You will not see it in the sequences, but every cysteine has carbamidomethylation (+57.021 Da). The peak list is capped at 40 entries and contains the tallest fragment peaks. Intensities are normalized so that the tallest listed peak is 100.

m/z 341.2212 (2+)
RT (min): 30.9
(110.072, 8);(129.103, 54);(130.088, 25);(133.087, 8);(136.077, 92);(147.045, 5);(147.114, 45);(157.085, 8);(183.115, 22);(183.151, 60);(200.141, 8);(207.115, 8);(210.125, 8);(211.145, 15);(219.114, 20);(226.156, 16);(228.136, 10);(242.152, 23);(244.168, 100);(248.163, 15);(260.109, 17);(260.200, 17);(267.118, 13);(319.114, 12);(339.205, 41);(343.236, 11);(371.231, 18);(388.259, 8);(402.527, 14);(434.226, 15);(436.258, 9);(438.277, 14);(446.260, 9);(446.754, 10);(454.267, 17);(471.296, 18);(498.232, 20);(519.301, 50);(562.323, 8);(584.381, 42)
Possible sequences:
1. PLQVPK, very high, 99%
PTMs: none | Molecular formula: C32H56N8O8 | Theoretical neutral mass: 680.4221 Da | Precursor error: +8.4 ppm | Precursor neutral mass: 680.428 Da
Annotated peaks: y_1 = 147.114, y_2 = 244.168, y_3 = 343.236, y_4 = 471.296, y_5 = 584.381, b_2 = 211.145, b_3 = 339.205, b_4 = 438.277, y_1-18 = 129.103, y_1-17 = 130.088, y_2-18 = 226.156, y_4-17 = 454.267, a_2 = 183.151, internal QV-28 = 200.141, internal QV = 228.136, internal LQ = 242.152

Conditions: The sample was obtained from Homo sapiens. The protease here was trypsin. Fragmentation type: HCD.